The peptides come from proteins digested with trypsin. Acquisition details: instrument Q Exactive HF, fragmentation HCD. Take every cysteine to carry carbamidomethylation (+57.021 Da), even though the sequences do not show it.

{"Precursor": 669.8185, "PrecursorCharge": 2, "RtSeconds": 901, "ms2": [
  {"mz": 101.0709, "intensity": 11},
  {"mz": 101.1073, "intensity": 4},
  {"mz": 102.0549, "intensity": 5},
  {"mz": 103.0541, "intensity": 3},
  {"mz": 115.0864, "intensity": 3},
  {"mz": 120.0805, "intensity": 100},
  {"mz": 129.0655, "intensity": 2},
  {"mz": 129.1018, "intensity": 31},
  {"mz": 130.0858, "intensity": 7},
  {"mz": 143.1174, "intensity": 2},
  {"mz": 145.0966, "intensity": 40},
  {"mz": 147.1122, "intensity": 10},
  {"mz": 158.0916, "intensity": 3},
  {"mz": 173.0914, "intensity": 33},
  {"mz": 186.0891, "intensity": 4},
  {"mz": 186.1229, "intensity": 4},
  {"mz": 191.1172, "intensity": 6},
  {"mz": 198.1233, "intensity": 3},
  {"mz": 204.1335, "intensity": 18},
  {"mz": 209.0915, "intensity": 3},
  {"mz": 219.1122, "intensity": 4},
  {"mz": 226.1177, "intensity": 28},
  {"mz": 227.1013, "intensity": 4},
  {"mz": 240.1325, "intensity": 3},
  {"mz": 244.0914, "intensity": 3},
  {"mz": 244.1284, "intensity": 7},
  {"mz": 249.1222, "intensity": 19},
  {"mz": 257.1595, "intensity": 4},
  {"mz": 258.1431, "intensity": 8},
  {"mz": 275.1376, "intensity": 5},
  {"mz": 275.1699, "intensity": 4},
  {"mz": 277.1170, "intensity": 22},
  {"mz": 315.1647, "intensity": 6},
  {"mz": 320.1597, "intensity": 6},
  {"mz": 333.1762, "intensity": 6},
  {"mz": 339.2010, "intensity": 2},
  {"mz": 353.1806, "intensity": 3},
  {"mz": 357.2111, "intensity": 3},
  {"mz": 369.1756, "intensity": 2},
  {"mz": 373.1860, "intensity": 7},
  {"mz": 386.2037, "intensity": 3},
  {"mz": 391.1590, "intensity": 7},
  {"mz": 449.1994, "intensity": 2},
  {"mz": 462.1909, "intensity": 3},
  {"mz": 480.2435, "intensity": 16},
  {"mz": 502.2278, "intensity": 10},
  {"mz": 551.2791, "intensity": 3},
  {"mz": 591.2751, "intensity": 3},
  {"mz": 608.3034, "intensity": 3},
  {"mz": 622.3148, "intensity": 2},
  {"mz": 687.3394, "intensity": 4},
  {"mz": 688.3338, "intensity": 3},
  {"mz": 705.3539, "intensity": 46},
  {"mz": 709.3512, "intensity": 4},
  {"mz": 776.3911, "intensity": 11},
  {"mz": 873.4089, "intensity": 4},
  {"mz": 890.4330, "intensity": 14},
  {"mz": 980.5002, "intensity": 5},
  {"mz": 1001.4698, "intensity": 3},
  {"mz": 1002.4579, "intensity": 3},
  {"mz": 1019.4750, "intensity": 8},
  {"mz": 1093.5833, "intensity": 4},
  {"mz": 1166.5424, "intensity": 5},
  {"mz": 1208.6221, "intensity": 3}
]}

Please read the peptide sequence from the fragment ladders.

Neutral mass 1337.622 Da (precursor m/z 669.8185, 2+).

y ions: C-terminus first, starting mass water plus a proton (19.018):
y1 147.1122: +128.0944 = K
y2 204.1335: +57.0213 = G
y3 333.1762: +129.0427 = E
y4 480.2435: +147.0673 = F
y5 608.3034: +128.0599 = Q
y6 705.3539: +97.0505 = P
y7 776.3911: +71.0372 = A
y8 890.4330: +114.0419 = N
y9 1019.4750: +129.0420 = E
y10 1166.5424: +147.0674 = F
Remainder from the last y ion to MH+: 172.09 = possibly A + T (order not shown)

Here is the b series, read from the N-terminus and starting from a proton (1.007):
b2 173.0914: +172.0841 = possibly A + T (order not shown)
b3 320.1597: +147.0683 = F
b4 449.1994: +129.0397 = E

From these steps alone: [172.0841]FENAPQFEGK.

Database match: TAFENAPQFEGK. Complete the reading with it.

TA accounts for the 172.0841 gap (calc. 172.085).
Whole peptide: calculated 1337.625 Da, measured 1337.622.

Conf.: high
What each peak is:
101.0709 → immonium Q
101.1073 → immonium K
102.0549 → immonium E
120.0805 → immonium F
129.1018 → y1-H2O+
130.0858 → y1-NH3+
145.0966 → a2+
147.1122 → y1+
173.0914 → b2+
186.1229 → y2-H2O+
191.1172 → internal AF-CO
198.1233 → internal PQ-CO
204.1335 → y2+
219.1122 → internal AF
226.1177 → internal PQ
244.0914 → internal EN
249.1222 → internal FE-CO
277.1170 → internal FE
315.1647 → y3-H2O+
320.1597 → b3+
333.1762 → y3+
353.1806 → y6++
373.1860 → internal PQF
391.1590 → internal FEN
449.1994 → b4+
480.2435 → y4+
502.2278 → internal PQFE
591.2751 → y5-NH3+
608.3034 → y5+
687.3394 → y6-H2O+
688.3338 → y6-NH3+
705.3539 → y6+
776.3911 → y7+
873.4089 → y8-NH3+
890.4330 → y8+
1001.4698 → y9-H2O+
1002.4579 → y9-NH3+
1019.4750 → y9+
1166.5424 → y10+